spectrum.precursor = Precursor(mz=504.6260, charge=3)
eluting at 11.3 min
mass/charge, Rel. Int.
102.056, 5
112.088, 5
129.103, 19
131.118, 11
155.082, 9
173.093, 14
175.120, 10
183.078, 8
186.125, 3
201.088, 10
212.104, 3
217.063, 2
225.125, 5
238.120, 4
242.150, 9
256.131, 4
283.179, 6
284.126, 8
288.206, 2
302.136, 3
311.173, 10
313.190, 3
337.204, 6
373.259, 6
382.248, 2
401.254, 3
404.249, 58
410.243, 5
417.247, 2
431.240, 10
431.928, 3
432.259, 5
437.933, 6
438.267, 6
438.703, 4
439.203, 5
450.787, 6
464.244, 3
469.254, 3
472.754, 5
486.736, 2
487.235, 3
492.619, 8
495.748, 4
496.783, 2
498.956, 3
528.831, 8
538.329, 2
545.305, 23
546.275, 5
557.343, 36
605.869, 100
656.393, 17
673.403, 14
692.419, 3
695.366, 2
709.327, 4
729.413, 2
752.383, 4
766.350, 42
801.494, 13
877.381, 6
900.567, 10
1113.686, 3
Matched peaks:
175.12 → y1 +R
373.26 → y3 +VV
545.31 → y5 +GD
673.40 → y6 +K
337.20 → y6++
801.49 → y7 +K
401.25 → y7++
900.57 → y8 +V
450.79 → y8++
528.83 → y10++ +GV
1113.69 → y11 +G
557.34 → y11++
605.87 → y12++ +P
404.25 → y12+++
656.39 → y13++ +T
437.93 → y13+++
201.09 → b2 +EA
302.14 → b3 +T
183.08 → b2-H2O
284.13 → b3-H2O
102.06 → a1
173.09 → a2
155.08 → PG internal
186.13 → KG internal
212.10 → PGG internal
238.12 → TPG-H2O internal
256.13 → TPG internal
311.17 → PGGV internal
313.19 → GGVV internal
410.24 → PGGVV internal
112.09 → immonium R-NH3
438.27 → y13+++ isotope
Putative peptide: EATPGGVVKKGDVVR
How sure: 99%
Modified residues: none
Calculated mass: 1510.8467 Da
Mass error: +6.2 ppm
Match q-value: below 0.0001

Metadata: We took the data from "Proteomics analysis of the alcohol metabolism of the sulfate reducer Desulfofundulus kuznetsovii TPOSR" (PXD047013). The specimen is from Desulfofundulus sp. TPOSR. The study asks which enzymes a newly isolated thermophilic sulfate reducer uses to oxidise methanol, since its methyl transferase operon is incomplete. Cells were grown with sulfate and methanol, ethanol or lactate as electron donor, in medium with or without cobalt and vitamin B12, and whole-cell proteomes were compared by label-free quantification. Cell pellets sonicated in Tris-HCl, reduced (DTT), denatured (urea), alkylated (acrylamide), protein aggregation capture on magnetic beads, trypsin digestion, C8 cleanup; nanoLC C18 50 min gradient, Orbitrap Exploris 480 MS/MS, label-free quantification. Protease: trypsin. The fragmentation method was HCD, and the measurements were made on Orbitrap Exploris 480.